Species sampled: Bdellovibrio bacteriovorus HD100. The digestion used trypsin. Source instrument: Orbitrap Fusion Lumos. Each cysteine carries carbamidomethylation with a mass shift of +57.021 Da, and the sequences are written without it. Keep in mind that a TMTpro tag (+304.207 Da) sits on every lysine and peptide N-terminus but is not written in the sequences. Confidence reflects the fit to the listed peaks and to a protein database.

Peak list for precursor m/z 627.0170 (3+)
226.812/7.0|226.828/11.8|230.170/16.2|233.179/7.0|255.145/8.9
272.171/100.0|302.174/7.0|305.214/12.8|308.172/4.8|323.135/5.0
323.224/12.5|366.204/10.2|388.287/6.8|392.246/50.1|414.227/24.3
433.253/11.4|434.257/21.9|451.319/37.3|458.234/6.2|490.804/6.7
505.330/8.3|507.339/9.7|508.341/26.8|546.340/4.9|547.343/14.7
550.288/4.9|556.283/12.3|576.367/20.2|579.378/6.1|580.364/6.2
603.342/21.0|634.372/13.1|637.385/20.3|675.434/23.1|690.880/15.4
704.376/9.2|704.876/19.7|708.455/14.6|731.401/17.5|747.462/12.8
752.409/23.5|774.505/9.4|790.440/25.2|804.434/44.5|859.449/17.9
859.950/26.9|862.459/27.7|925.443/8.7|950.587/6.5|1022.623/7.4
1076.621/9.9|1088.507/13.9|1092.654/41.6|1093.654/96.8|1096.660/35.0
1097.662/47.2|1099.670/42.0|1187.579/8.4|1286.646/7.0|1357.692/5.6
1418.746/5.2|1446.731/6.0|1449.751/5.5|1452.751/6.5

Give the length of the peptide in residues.
The peptide has 14 residues.

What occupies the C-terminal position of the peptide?
Arginine, written R.

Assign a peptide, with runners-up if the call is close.
1. SLAVVYDVNRGEPR - 99%

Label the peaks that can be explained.
y2-NH3 255.145
y2 272.171
intact tag 305.214
b1 392.246
y7^2 414.227
y4 458.234
b2 505.330
b3 576.367
b4 675.434
b11-NH3^2 731.401
b5 774.505
b12^2 804.434
y8-NH3 925.443
y9-NH3 1088.507
y10-NH3 1187.579
y11-NH3 1286.646
y12-NH3 1357.692

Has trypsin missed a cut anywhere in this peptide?
1 altogether: after R10.

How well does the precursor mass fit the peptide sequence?
m/z calculated: 627.0167. Resulting error: +0.4 ppm.

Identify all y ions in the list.
y2, y4 and y7.